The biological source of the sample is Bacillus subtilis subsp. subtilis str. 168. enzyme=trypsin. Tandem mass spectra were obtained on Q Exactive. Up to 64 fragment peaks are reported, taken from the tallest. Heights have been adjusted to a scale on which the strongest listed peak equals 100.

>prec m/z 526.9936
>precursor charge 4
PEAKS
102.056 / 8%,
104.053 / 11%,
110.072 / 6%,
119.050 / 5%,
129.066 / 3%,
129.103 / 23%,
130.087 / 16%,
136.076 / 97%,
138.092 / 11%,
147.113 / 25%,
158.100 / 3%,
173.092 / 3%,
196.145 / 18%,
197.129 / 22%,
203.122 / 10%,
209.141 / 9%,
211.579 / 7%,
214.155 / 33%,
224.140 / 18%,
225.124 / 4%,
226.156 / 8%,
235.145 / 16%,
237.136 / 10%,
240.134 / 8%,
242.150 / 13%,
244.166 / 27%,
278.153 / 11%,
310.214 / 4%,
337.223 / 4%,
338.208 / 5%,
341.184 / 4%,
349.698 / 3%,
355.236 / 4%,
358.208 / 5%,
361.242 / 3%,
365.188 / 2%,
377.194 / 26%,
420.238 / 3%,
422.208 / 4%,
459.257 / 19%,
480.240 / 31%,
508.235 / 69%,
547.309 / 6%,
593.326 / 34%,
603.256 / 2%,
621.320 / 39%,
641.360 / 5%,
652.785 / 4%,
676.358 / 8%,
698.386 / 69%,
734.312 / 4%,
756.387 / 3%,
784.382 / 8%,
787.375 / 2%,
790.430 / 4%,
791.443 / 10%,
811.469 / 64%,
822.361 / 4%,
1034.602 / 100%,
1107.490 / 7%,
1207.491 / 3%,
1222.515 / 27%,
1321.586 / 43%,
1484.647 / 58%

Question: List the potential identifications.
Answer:
1) RYGMIYVDRDNEGNGSMK [0.99]

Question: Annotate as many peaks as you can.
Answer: {"immonium E": 102.056, "immonium M": 104.053, "y(1)-H2O": 129.103, "y(1)-NH3": 130.087, "immonium Y": 136.076, "y(1)": 147.113, "y(2)": 278.153, "y(3)": 365.188, "b(3)": 377.194, "y(4)": 422.208, "a(4)": 480.240, "b(4)": 508.235, "a(5)": 593.326, "b(5)": 621.320, "y(12)-NH3 2+": 652.785, "y(13)-NH3 2+": 734.312, "a(6)": 756.387, "b(6)": 784.382, "y(10)": 1107.490, "y(11)": 1222.515, "y(12)": 1321.586, "y(13)": 1484.647}

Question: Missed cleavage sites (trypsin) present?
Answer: The number of missed sites is 2: after R1 and R9.

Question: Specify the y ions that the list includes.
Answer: y1, y2, y3, y4, y10, y11, y12 and y13.